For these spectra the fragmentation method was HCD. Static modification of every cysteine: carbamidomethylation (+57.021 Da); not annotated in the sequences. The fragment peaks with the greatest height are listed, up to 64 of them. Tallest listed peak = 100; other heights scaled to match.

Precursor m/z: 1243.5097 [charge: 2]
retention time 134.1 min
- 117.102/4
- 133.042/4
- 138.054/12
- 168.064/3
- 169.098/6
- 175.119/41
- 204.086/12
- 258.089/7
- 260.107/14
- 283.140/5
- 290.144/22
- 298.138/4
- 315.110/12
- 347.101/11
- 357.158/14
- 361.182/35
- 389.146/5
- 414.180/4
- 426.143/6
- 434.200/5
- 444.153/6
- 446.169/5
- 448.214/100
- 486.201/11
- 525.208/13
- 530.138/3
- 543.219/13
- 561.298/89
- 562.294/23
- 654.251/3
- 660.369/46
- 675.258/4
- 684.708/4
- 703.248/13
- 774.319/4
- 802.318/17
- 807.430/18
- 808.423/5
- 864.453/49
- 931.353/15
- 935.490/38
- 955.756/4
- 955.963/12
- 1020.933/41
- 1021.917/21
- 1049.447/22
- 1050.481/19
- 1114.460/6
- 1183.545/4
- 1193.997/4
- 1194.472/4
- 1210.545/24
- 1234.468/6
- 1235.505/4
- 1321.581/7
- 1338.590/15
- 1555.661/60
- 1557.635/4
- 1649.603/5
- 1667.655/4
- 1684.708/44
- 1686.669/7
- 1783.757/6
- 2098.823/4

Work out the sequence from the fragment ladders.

Charge 2+ and m/z 1243.5097 put the neutral mass of the precursor at 2485.005 Da.

y ladder, starting at 19.018 for water plus a proton, read from the C-terminus:
y1 175.119: +156.101 = R
y2 290.144: +115.025 = D
y3 361.182: +71.038 = A
y4 448.214: +87.032 = S
y5 561.298: +113.084 = L/I
y6 660.369: +99.071 = V
y7 807.430: +147.061 = F
y8 864.453: +57.023 = G
y9 935.490: +71.037 = A
y11 1210.545: +275.055 = a gap consistent with C(+57.02) + D
y12 1338.590: +128.045 = Q
y14 1555.661: +217.071 = a gap consistent with C(+57.02) + G
y15 1684.708: +129.047 = E
y16 1783.757: +99.049 = V
MH+ - last y ion: 702.26 = an open gap

b series from the N-terminal end, starting value H+ (1.007):
b2 260.107: +259.100 = a gap consistent with C(+57.02) + V, or M + Q
b3 389.146: +129.039 = E
b4 446.169: +57.023 = G
b5 543.219: +97.050 = P
b6 703.248: +160.029 = C(+57.02)
b7 802.318: +99.070 = V
b8 931.353: +129.035 = E

So far the sequence reads [259.100]EGPCVE[217.071]Q[275.055]AGFVLSADR, with masses in place of the unread parts. L = Leu or Ile.

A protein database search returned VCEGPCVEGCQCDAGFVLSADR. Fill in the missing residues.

259.100 Da is VC(+57.02), whose residues add up to 259.099.
217.071 Da is GC(+57.02), whose residues add up to 217.052.
275.055 Da is C(+57.02)D, whose residues add up to 275.058.
Its calculated mass is 2485.013 Da, and the precursor gives 2485.005.

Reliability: almost certain
Explained peaks: 133.042 = immonium C(cam); 175.119 = y1; 258.089 = internal-PC; 260.107 = b2; 290.144 = y2; 315.110 = internal-GPC; 347.101 = internal-CEG; 357.158 = internal-PCV; 361.182 = y3; 389.146 = b3; 414.180 = internal-GPCV; 444.153 = internal-CEGP; 446.169 = b4; 448.214 = y4; 486.201 = internal-PCVE; 525.208 = b5-H2O; 543.219 = b5; 561.298 = y5; 660.369 = y6; 675.258 = a6; 703.248 = b6; 774.319 = a7; 802.318 = b7; 807.430 = y7; 864.453 = y8; 931.353 = b8; 935.490 = y9; 1020.933 = y18^2+; 1049.447 = y19^2+; 1193.997 = y21^2+; 1210.545 = y11; 1321.581 = y12-NH3; 1338.590 = y12; 1555.661 = y14; 1667.655 = y15-NH3; 1684.708 = y15; 1783.757 = y16